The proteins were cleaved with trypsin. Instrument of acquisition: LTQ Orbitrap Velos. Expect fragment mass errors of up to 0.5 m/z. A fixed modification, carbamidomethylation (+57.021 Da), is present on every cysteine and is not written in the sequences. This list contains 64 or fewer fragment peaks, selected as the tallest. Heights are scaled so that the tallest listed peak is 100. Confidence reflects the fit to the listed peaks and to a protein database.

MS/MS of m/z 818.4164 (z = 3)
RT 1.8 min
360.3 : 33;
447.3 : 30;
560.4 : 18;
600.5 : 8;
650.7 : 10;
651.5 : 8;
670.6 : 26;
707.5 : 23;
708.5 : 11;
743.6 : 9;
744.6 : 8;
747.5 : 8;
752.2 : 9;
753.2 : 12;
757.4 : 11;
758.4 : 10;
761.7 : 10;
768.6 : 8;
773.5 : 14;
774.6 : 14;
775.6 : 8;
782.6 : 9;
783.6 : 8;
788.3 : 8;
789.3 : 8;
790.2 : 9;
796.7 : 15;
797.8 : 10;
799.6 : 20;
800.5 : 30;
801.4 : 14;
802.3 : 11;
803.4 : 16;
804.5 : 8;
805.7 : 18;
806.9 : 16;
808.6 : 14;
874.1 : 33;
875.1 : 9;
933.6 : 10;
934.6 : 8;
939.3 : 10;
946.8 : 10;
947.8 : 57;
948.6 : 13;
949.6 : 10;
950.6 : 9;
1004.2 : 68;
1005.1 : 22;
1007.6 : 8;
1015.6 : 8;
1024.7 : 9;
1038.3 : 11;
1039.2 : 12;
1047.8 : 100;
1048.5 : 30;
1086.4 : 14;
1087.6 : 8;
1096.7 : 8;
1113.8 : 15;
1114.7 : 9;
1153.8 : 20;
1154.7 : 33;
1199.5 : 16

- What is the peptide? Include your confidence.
  LPQTSTEEEALTGFELFISNVK
Confidence: 99%
Lower-ranked matches: none in contention

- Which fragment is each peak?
  360.3 [y3+ +NVK], 447.3 [y4+ +S], 560.4 [y5+ +I], 707.5 [y6+ +F], 949.6 [y8+ +EL], 1096.7 [y9+ +F], 1007.6 [y18++], 757.4 [b7+], 1015.6 [b9+ +EE], 600.5 [b11++ +AL], 874.1 [b16++], 947.8 [b17++ +F], 1004.2 [b18++ +I], 1047.8 [b19++ +S], 670.6 [b13-H2O++], 708.5 [y6+ 13C]